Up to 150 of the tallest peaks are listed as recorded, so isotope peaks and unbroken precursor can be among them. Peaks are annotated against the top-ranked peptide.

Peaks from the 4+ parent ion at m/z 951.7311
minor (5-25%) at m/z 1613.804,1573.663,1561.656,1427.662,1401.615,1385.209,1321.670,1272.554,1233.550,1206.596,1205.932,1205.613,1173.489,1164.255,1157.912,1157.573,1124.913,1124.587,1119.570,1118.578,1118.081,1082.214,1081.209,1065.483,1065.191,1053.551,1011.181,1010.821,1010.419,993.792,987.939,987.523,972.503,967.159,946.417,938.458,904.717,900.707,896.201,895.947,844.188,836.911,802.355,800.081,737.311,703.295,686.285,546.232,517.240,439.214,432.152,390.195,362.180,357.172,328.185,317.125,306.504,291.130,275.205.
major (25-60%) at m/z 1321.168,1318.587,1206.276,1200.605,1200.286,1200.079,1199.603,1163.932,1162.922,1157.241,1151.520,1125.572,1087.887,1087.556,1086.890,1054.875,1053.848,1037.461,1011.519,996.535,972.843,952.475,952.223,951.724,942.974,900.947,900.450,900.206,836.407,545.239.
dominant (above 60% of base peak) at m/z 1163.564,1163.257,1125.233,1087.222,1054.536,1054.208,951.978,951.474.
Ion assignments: y2 at 275.205, b3 at 317.125, b4 at 432.152, a5 at 517.240, b5 at 545.239, y20+++ at 800.081, precursor++++ at 951.474, precursor++++ 13C at 951.724, precursor++++ 13C2 at 951.978, precursor++++ 13C3 at 952.223, y24+++ at 972.503, y24+++ 13C at 972.843, y17-NH3++ at 987.523, y18++ at 1053.551, y26+++ at 1053.848, y27+++ at 1086.890, y27+++ 13C at 1087.222, y27+++ 13C2 at 1087.556, y27+++ 13C3 at 1087.887, y19++ at 1118.081, y19++ 13C at 1118.578, y28+++ at 1124.587, y28+++ 13C at 1124.913, y29+++ at 1162.922, y29+++ 13C at 1163.257, y20++ at 1199.603, y30+++ at 1205.613
Possible sequences: {"GMQDLVEDFKNKYEDEINKRTAAENEFVTLKK isolated at M+1": 0.75, "GMQDLVEDFKN[+0.9840]KYEDEINKRTAAENEFVTLKK": 0.10}
Either deamidation, or the instrument picked a heavier isotope.
Measured neutral mass: 3802.895 Da (M+1 peak)

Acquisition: Organism: Homo sapiens. Conditions of this sample: material: urine; method: MStern blot, Q Exactive, 75 min gradient, DDA. The digestion used trypsin. Fragmentation | HCD.